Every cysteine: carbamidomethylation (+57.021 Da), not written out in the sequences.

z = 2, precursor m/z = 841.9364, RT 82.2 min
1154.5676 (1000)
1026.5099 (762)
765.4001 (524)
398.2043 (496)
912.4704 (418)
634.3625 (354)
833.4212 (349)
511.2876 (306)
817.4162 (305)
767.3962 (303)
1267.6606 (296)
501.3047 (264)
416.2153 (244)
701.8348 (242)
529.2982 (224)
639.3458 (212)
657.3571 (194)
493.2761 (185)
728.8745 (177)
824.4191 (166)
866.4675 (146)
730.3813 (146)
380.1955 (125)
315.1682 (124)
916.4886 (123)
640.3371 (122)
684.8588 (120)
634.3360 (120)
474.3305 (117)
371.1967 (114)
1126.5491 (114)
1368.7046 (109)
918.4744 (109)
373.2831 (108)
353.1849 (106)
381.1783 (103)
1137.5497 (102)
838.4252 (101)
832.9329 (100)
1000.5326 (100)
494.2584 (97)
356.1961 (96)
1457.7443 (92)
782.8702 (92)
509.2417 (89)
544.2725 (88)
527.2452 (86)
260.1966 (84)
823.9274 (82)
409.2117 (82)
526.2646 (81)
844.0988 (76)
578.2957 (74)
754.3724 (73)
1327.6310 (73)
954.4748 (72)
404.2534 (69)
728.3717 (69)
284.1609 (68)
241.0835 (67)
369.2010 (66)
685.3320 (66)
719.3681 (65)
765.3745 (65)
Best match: LNSTLQNFMCTIIK
Estimated confidence: 0.99
Modified residues: only the fixed ones
Formula: C73H123N19O22S2
Calculated monoisotopic mass: 1681.8531 Da
Share of listed intensity explained: 64%
Backbone bonds with an ion: 11 of 13
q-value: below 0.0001
Measured neutral mass: 1681.858 Da
Residues the ladder does not order: L1-N2, I13-K14
Ion assignments: 260.20 y2+; 315.17 b3+; 356.20 internal-LQN; 373.28 y3+; 398.20 b4-H2O+; 416.22 b4+; 474.33 y4+; 501.30 a5+; 511.29 b5-H2O+; 529.30 b5+; 634.34 y10++; 634.36 y5+; 639.35 b6-H2O+; 640.34 b6-NH3+; 657.36 b6+; 684.86 y11++; 719.37 y12-H2O++; 728.37 y12++; 754.37 b7-NH3+; 765.40 y6+; 832.93 p-H2O++; 833.42 p-NH3++; 912.47 y7+; 918.47 b8+; 1026.51 y8+; 1137.55 y9-NH3+; 1154.57 y9+; 1267.66 y10+; 1368.70 y11+

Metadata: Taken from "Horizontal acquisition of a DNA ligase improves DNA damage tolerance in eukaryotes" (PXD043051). The analysed material came from Adineta vaga. Sample details: material: whole animal soluble protein extract. Digestion protease: trypsin. Instrument of acquisition: timsTOF Pro.